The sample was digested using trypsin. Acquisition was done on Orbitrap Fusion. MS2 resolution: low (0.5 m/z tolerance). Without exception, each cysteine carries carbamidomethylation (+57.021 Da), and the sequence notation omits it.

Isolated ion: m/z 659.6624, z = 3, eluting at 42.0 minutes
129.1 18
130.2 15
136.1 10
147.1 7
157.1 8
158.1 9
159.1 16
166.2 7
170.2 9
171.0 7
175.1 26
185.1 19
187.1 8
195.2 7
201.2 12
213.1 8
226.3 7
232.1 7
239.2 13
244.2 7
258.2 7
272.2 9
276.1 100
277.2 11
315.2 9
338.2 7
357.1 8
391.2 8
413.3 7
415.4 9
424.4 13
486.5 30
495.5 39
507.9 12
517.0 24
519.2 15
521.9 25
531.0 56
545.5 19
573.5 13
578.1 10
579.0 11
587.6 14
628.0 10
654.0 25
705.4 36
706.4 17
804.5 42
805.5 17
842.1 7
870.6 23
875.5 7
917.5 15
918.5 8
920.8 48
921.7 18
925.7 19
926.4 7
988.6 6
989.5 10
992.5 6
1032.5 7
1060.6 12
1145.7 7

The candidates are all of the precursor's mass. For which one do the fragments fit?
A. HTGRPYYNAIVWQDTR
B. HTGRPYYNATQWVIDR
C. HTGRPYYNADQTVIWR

A, sequence HTGRPYYNAIVWQDTR. Count the b and y ions that match: 18 for A, 12 for B and 13 for C.

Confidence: 0.99
Identified fragments:
y1 175.1
y2 276.1
y3 391.2
y4 519.2
y5 705.4
y6 804.5
y7 917.5
y8 988.6
y15^2+ 920.8
b2 239.2
b7 875.5
b8 989.5
b8^2+ 495.5
b9 1060.6
b9^2+ 531.0
b10^2+ 587.6
y1-H2O 157.1
y1-NH3 158.1
y2-H2O 258.2
b9-H2O^2+ 521.9
b11-H2O^2+ 628.0
b8-H2O^2+ or y8-NH3^2+ 486.5
precursor-H2O^3+ 654.0
imm Y 136.1
imm W 159.1
y5 iso1 706.4
y6 iso1 805.5
y7 iso1 918.5